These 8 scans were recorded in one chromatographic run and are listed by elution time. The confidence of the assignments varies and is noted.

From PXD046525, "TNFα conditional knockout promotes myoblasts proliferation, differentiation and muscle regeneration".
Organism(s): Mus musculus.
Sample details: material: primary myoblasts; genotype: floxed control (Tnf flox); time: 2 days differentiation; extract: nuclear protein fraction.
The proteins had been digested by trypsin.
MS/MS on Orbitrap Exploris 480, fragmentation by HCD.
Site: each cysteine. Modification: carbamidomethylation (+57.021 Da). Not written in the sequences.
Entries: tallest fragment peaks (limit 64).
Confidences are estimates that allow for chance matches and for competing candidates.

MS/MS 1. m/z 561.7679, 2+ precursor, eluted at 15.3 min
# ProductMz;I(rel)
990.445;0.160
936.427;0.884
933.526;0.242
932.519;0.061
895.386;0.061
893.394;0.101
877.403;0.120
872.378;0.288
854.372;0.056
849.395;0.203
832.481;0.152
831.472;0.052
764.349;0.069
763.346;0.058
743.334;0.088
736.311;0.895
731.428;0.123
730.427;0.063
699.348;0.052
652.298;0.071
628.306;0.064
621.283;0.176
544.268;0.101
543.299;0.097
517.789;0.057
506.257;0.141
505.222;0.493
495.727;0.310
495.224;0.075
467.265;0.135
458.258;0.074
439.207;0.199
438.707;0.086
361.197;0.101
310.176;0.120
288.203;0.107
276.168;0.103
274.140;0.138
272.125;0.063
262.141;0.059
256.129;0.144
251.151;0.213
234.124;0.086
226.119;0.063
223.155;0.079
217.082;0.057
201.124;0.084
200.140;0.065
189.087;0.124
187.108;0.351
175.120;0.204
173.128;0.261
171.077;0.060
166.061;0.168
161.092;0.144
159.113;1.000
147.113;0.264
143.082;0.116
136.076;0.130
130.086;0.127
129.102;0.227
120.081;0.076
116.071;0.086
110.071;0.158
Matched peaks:
H immonium: 110.071
F immonium: 120.081
y1-H2O: 129.102
y1-NH3: 130.086
Y immonium: 136.076
y1: 147.113
a2: 223.155
b2: 251.151
b4: 495.224
y8++: 505.222
y5: 628.306
y6: 743.334
y7-H2O: 854.372
y7: 872.378
Hits:
- IHEN(+0.98)GYNFK, probability 0.99

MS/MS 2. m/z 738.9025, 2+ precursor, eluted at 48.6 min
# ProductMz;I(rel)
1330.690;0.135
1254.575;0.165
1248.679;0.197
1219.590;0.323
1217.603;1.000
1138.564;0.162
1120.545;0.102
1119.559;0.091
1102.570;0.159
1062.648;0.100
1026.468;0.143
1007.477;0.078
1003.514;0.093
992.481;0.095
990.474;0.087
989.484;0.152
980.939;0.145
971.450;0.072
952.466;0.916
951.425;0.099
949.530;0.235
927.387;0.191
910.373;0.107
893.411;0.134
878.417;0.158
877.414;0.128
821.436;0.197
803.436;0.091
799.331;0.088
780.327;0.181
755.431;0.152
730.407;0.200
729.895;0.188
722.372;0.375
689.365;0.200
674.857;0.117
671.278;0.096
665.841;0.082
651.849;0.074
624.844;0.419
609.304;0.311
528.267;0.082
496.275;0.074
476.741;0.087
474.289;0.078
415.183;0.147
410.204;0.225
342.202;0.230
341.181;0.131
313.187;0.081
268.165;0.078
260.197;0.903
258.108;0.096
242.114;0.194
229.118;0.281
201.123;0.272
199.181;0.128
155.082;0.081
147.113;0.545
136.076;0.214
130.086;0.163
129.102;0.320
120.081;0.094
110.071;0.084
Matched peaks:
y1-H2O: 129.102
y1-NH3: 130.086
y1: 147.113
a2: 201.123
b2: 229.118
y2: 260.197
b4: 415.183
y4: 474.289
b5: 528.267
b11++: 609.304
y11++: 624.844
b12++: 665.841
y12++: 689.365
y6: 722.372
p-H2O++: 729.895
b7: 755.431
y7-H2O: 803.436
y7: 821.436
y8: 949.530
b9: 1003.514
b10: 1102.570
b11: 1217.603
y11: 1248.679
b12: 1330.690
Hits:
- VEGEIKVPEVDIK with a sodium ion in place of a proton (+21.982 Da) (unlocalised), probability 0.90

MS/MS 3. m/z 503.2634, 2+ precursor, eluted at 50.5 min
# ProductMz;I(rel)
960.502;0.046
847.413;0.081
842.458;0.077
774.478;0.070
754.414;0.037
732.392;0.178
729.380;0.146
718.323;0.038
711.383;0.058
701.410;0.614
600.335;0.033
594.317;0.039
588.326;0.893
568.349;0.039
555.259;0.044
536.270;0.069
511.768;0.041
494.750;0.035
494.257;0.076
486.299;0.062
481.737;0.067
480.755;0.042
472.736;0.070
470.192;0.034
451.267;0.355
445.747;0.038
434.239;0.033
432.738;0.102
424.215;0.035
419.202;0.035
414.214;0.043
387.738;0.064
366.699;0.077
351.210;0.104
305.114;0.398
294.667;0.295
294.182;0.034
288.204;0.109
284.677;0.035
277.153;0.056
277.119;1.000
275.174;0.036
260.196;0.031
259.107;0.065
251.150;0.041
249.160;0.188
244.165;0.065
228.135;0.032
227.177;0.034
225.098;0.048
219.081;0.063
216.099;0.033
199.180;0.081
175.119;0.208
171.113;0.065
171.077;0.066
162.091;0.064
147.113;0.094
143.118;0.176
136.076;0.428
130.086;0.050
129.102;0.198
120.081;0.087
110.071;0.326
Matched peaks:
H immonium: 110.071
Y immonium: 136.076
y1: 175.119
internal YL-CO: 249.160
internal LH: 251.150
a2: 277.119
internal YL: 277.153
y2: 288.204
y4++: 294.667
b2: 305.114
y5++: 351.210
internal YLH: 414.214
y6++: 432.738
y3-NH3: 434.239
y3: 451.267
p-H2O++: 494.257
p-NH3++: 494.750
b4: 555.259
y4: 588.326
y5: 701.410
b5: 718.323
Hits:
- (+26.02)-DYLHYIR, probability 0.80

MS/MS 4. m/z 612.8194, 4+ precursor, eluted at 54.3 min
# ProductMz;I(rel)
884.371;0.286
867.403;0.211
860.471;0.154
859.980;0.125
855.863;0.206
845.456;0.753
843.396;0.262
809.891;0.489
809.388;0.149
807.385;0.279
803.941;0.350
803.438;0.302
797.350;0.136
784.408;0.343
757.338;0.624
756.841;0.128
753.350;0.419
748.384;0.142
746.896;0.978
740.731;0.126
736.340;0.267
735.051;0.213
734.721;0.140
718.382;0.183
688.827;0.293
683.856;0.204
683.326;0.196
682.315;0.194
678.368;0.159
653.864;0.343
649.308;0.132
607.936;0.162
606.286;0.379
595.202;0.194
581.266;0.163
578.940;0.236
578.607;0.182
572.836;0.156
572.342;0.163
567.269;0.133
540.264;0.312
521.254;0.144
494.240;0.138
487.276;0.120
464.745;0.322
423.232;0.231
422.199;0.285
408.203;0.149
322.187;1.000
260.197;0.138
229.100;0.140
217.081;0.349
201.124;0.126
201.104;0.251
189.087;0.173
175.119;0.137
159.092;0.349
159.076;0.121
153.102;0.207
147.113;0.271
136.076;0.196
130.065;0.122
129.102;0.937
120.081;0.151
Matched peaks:
y1-H2O: 129.102
Y immonium: 136.076
y1: 147.113
a2: 201.104
b2: 229.100
y2: 260.197
b7++: 422.199
y7++: 423.232
y8++: 487.276
y11++: 653.864
y12++: 718.382
y19+++: 740.731
y13++: 746.896
y20+++: 784.408
y14++: 803.438
y14++ M+1: 803.941
b7: 843.396
y7: 845.456
y15++: 859.980
Hits:
- PMEDKELLGEYGLKPQCTVIK, probability 0.99

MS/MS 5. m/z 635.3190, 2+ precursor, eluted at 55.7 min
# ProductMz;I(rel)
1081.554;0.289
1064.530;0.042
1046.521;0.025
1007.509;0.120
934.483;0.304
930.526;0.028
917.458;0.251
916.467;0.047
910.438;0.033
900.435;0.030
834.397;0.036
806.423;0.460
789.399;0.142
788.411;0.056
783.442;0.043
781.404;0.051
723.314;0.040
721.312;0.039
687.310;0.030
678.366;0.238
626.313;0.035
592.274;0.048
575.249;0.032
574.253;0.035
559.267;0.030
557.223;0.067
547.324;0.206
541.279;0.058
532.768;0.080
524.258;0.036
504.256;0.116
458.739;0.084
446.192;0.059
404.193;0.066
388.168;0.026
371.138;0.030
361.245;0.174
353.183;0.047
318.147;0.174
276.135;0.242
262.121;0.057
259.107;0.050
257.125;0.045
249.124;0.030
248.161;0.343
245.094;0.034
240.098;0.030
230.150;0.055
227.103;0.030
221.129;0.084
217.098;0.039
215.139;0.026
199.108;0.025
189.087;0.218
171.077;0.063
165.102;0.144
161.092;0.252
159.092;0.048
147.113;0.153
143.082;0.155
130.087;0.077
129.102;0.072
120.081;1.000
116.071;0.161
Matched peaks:
F immonium: 120.081
y1-H2O: 129.102
y1-NH3: 130.087
y1: 147.113
W immonium: 159.092
a2: 161.092
b2-H2O: 171.077
b2: 189.087
internal IT: 215.139
internal TF-CO: 221.129
y2-H2O: 230.150
y2: 248.161
internal TF: 249.124
internal QQ: 257.125
internal FQ: 276.135
b3-H2O: 318.147
y3: 361.245
internal QQM: 388.168
internal FQQ: 404.193
y7-H2O++: 458.739
y8-NH3++: 532.768
y8++: 541.279
y4: 547.324
internal QMWI: 559.267
b5-NH3: 575.249
b5: 592.274
p-H2O++: 626.313
y5: 678.366
b6: 723.314
y6-H2O: 788.411
y6-NH3: 789.399
y6: 806.423
y7-H2O: 916.467
y7-NH3: 917.458
y7: 934.483
y8-NH3: 1064.530
y8: 1081.554
Hits:
- STFQQMWITK, probability 0.99

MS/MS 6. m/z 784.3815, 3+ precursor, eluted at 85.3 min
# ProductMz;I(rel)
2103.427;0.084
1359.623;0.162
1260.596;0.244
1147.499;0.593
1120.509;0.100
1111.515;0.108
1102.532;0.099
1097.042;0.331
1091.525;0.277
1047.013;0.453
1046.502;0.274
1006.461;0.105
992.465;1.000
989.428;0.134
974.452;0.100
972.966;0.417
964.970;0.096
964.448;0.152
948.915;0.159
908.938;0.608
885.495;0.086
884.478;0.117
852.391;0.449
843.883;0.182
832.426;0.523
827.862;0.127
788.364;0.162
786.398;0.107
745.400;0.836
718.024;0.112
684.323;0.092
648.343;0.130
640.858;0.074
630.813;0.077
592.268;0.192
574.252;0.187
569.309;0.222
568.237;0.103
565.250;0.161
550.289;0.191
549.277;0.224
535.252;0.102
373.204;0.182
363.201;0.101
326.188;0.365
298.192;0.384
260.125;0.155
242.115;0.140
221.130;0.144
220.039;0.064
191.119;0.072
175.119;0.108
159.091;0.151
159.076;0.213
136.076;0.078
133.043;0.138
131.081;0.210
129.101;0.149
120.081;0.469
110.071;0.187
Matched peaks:
F immonium: 120.081
a2: 131.081
C(cam) immonium: 133.043
b2: 159.076
W immonium: 159.091
y1: 175.119
b3-H2O: 242.115
b3: 260.125
y3: 363.201
y6++: 373.204
b5: 535.252
y4: 549.277
b6: 648.343
y6: 745.400
y13++: 788.364
y7: 832.426
y14-NH3++: 843.883
y14++: 852.391
y15++: 908.938
y16-NH3++: 964.448
y16++: 972.966
y8-H2O: 974.452
y8: 992.465
y17++: 1046.502
y9: 1091.525
y18++: 1097.042
b10: 1147.499
b11: 1260.596
Hits:
- SATFQIQSFDIVCSPVWTSR, carrying a sodium ion in place of a proton (+21.982 Da) at an undetermined site, probability 0.90

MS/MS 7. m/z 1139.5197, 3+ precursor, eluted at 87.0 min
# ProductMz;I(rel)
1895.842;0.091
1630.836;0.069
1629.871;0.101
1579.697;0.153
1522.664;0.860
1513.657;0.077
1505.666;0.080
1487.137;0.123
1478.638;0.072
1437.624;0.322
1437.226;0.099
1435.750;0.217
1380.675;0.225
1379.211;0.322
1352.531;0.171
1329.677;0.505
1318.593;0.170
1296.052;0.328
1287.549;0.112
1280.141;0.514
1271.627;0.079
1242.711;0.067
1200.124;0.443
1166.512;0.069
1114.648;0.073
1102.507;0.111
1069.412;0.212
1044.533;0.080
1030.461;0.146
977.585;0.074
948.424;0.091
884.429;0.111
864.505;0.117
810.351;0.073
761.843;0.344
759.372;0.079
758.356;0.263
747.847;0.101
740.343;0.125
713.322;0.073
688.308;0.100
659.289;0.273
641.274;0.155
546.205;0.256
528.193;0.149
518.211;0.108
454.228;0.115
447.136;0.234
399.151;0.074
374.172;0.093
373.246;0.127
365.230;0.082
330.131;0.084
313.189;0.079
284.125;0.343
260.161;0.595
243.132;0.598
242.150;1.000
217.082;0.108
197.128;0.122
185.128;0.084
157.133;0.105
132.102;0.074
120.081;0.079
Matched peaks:
F immonium: 120.081
y1: 132.102
y2-H2O: 242.150
y2-NH3: 243.132
y2: 260.161
internal DPA: 284.125
internal AIQ: 313.189
b3: 365.230
y3: 373.246
internal PFE: 374.172
internal DPAD: 399.151
internal PADVA: 454.228
b12++: 688.308
b13++: 761.843
b7: 884.429
b16++: 948.424
b9: 1102.507
b20++: 1166.512
b23-NH3++: 1287.549
b23++: 1296.052
b11: 1318.593
b26++: 1437.624
b27-NH3++: 1478.638
b27++: 1487.137
b13-NH3: 1505.666
b28-H2O++: 1513.657
b13: 1522.664
b16: 1895.842
Hits:
- KHVWFGESMTDGFPFEYGSEGSDPADVAIQL, probability 0.90

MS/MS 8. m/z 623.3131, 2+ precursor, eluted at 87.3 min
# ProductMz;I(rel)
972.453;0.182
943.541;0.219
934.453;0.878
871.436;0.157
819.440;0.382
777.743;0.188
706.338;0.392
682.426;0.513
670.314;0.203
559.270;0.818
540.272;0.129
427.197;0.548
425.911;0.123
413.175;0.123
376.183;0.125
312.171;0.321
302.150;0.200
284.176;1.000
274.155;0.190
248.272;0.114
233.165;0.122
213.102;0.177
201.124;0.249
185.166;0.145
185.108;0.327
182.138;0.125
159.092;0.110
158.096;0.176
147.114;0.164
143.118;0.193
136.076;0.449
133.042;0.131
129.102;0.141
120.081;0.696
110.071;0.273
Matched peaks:
F immonium: 120.081
y1-H2O: 129.102
y1: 147.114
W immonium: 159.092
a2: 284.176
b2: 312.171
internal DLF: 376.183
b3: 427.197
b4: 540.272
y5: 559.270
y6: 706.338
y7: 819.440
y8: 934.453
Hits:
- (+26.02)-VWDLFPEADK, probability 0.80